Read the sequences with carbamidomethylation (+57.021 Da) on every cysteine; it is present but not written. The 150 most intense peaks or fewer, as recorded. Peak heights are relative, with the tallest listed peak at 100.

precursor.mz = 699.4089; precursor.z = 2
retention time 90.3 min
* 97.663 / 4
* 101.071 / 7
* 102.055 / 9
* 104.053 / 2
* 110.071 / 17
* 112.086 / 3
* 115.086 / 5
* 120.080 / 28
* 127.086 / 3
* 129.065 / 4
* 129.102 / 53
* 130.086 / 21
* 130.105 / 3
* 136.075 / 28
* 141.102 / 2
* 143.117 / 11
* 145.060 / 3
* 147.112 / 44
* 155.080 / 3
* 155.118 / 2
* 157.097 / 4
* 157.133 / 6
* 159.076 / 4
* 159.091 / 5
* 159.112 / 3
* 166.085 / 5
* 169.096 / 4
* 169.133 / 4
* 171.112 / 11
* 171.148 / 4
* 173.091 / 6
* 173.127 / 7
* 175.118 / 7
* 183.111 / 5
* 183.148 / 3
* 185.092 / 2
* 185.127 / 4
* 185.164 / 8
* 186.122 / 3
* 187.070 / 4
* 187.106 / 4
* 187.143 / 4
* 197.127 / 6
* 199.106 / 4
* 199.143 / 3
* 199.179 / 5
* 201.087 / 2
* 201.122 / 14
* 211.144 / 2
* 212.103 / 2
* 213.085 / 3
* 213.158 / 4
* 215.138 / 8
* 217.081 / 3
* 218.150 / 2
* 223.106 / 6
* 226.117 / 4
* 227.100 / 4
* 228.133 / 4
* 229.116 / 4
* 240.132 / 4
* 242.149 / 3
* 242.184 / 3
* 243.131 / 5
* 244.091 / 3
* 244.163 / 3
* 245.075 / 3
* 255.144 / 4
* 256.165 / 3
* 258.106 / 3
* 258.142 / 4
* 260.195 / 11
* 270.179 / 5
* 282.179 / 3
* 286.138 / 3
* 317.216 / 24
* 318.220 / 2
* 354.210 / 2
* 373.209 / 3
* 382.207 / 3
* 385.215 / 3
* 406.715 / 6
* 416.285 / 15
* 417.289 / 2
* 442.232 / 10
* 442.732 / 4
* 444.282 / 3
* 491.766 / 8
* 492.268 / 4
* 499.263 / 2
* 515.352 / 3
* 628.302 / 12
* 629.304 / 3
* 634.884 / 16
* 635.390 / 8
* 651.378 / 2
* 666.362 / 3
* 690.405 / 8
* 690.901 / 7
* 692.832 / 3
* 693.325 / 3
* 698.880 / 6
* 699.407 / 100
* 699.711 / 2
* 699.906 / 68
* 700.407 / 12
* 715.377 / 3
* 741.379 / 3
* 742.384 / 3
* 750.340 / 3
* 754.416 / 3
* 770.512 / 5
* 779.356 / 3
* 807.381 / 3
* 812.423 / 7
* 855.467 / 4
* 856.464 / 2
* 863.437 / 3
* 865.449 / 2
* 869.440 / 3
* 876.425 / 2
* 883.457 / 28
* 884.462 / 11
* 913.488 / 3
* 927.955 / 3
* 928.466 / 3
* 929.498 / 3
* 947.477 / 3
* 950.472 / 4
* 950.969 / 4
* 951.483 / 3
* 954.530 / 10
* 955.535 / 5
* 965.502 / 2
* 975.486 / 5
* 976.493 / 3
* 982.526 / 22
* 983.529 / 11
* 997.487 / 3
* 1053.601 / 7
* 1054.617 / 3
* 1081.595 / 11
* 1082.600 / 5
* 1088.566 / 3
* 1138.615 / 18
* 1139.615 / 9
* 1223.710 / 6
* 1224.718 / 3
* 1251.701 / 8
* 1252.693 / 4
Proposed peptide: EVRAGDIAAVVGLK
Estimated probability: 99%
Mods: none
Calculated mass: 1396.8038 Da
Precursor mass error: -0.4 ppm
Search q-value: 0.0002
Measured neutral mass: 1396.803 Da
Order not shown by the fragments: A4-D6
Identified fragments: {"699.41": "prec^2+", "699.91": "prec^2+ M+1", "129.10": "y1-H2O", "147.11": "y1", "883.46": "b9", "317.22": "y3", "982.53": "b10", "130.09": "y1-NH3", "1138.62": "b12", "634.88": "y13^2+", "416.29": "y4", "201.12": "a2", "628.30": "b6", "700.41": "prec^2+ M+2", "171.11": "internal AV", "143.12": "internal AV-CO", "983.53": "b10 M+1", "260.20": "y2", "884.46": "b9 M+1", "1081.60": "b11", "442.23": "b9^2+", "954.53": "a10", "1139.62": "b12 M+1", "102.06": "a1", "491.77": "b10^2+", "635.39": "y13^2+ M+1", "1251.70": "b13", "690.41": "prec-H2O^2+", "1053.60": "a11", "101.07": "internal AG-CO", "812.42": "b8", "690.90": "prec-H2O^2+ M+1", "157.13": "internal IA-CO", "1223.71": "a13", "406.72": "b8^2+", "1082.60": "b11 M+1", "270.18": "internal AVV", "770.51": "y8", "955.54": "a10 M+1", "129.07": "internal AG", "171.15": "internal VV-CO", "185.13": "internal IA", "229.12": "b2", "855.47": "a9", "157.10": "internal VG", "442.73": "b9^2+ M+1", "492.27": "b10^2+ M+1", "741.38": "b7", "242.18": "y2-H2O", "256.17": "internal IAA", "112.09": "Imm-R-NH3", "629.30": "b6 M+1", "515.35": "y5", "742.38": "b7 M+1", "199.14": "internal VV", "385.22": "b3", "286.14": "internal GDI", "242.15": "internal AAV", "130.11": "y1-H2O M+1", "244.09": "internal AGD", "1224.72": "a13 M+1", "865.45": "b9-H2O", "965.50": "b10-NH3", "318.22": "y3 M+1", "856.46": "a9 M+1", "417.29": "y4 M+1"}

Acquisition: Proteolysis was carried out with trypsin. How were the spectra acquired? On Q Exactive Plus, using HCD.